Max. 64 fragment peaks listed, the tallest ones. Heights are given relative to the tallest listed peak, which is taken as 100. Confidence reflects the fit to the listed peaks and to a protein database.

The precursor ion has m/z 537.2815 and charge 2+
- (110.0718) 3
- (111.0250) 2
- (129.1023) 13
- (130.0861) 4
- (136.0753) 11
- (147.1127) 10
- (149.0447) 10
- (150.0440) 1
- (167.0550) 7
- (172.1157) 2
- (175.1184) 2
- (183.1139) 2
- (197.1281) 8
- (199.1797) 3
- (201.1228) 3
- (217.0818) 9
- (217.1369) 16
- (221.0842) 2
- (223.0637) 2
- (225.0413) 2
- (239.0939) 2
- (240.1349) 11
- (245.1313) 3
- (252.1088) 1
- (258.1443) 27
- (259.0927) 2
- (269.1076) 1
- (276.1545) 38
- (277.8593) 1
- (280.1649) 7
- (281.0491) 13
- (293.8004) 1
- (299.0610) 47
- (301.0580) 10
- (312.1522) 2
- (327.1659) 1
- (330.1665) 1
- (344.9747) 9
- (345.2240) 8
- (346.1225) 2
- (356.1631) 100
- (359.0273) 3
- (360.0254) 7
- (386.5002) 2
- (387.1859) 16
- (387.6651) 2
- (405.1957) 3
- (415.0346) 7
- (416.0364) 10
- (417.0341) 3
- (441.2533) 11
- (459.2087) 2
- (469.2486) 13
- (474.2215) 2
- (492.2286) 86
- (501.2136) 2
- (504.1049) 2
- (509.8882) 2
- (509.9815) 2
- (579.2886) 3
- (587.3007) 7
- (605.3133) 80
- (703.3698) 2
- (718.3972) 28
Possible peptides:
  (-17.03)-QLMLLSEEK 99%
Mods: cyclisation to pyroglutamate on the N-terminus
Elemental formula: C47H80N10O16S
Calculated mass: 1072.5474 Da
Error: +0.9 ppm
Share of listed intensity explained: 70%
Protein: Protein Hook homolog 2 (HOOK2, Q96ED9)
Organism: Homo sapiens
Stretches of unproven order: Q1-M3
Assignments:
* 129.1023 = y1-H2O
* 130.0861 = y1-NH3
* 147.1127 = y1
* 183.1139 = internal LS-H2O
* 197.1281 = a2
* 201.1228 = internal LS
* 217.0818 = internal SE
* 217.1369 = internal LM-CO
* 245.1313 = internal LM
* 258.1443 = y2-H2O
* 259.0927 = internal EE
* 276.1545 = y2
* 312.1522 = internal LSE-H2O
* 330.1665 = internal LSE
* 346.1225 = internal SEE
* 356.1631 = b3
* 387.1859 = y3-H2O
* 405.1957 = y3
* 441.2533 = a4
* 459.2087 = internal LSEE
* 469.2486 = b4
* 474.2215 = y4-H2O
* 492.2286 = y4
* 587.3007 = y5-H2O
* 605.3133 = y5
* 718.3972 = y6

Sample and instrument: Sample species: Homo sapiens. Proteolysis: trypsin. The technique used to fragment the peptides was HCD.